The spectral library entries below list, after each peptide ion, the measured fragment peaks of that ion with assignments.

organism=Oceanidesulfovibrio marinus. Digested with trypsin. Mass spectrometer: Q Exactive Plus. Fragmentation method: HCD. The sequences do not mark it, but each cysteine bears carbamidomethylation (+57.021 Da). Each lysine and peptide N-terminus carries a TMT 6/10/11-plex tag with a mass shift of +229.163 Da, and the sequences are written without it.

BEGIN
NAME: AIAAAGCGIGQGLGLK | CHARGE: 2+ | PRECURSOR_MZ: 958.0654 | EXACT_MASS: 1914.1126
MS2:
106.38:4, 106.38:2, 106.45:4, 106.45:2, 106.49:2,
106.50:3, 106.51:1, 158.09:1, 175.12:13, 198.08:4,
215.10:2, 220.66:1, 226.12:2, 230.17:9 (whole tag), 239.35:1,
273.21:2 (a1), 301.21:10 (b1), 305.16:3, 311.14:2, 322.19:2,
326.13:20, 373.19:2, 376.27:11 (y1), 386.30:2 (a2), 414.29:10 (b2),
445.21:2, 468.22:3, 473.20:16, 485.25:1, 485.33:9 (b3),
489.36:2 (y2), 546.38:8 (y3), 556.36:10 (b4), 615.29:3, 627.40:9 (b5),
632.32:1, 636.27:3, 659.46:1 (y4), 684.42:3 (b6), 716.49:5 (y5),
840.40:2, 844.45:3 (b7), 844.55:1 (y6), 857.43:100, 901.47:2 (b8),
901.57:7 (y7), 925.53:4, 949.06:2 (precursor-H2O++), 949.56:5 (precursor-NH3++), 986.58:1,
1014.55:5 (b9), 1071.69:2, 1199.64:2 (b11), 1231.71:2 (y10), 1288.72:6 (y11),
1359.76:4 (y12), 1369.74:2 (b13), 1430.80:3 (y13), 1501.84:4 (y14), 1539.85:1 (b15),
1614.92:2 (y15), 1685.95:1, 1756.99:2, 1757.99:4
END
Conf.: very high

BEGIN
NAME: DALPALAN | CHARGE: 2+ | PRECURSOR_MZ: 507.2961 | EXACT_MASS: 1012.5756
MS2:
120.08:2, 133.06:65 (y1), 141.07:1, 141.10:2 (internal PA-CO), 149.04:1,
157.13:3 (internal AL-CO), 169.10:6 (internal PA), 174.35:1, 185.13:4 (internal AL), 186.09:1 (y2-H2O),
187.07:26 (y2-NH3), 204.09:1, 204.10:28 (y2), 230.17:6 (whole tag), 254.19:1,
263.14:4, 282.18:4 (internal ALP), 301.06:2, 301.67:2, 313.69:21,
317.18:2 (y3), 345.20:4 (b1), 349.21:4, 353.22:1 (internal ALPA), 376.28:3,
388.24:3 (a2), 402.98:1, 416.23:17 (b2), 420.99:1, 501.33:5 (a3),
511.31:1 (b3-H2O), 528.32:2, 529.32:63 (b3), 529.37:1, 626.37:8 (b4),
638.37:1, 669.41:8 (a5), 696.41:3, 697.41:100 (b5), 782.50:7 (a6),
810.49:17 (b6), 856.48:3, 881.53:4 (b7)
END
Conf.: very high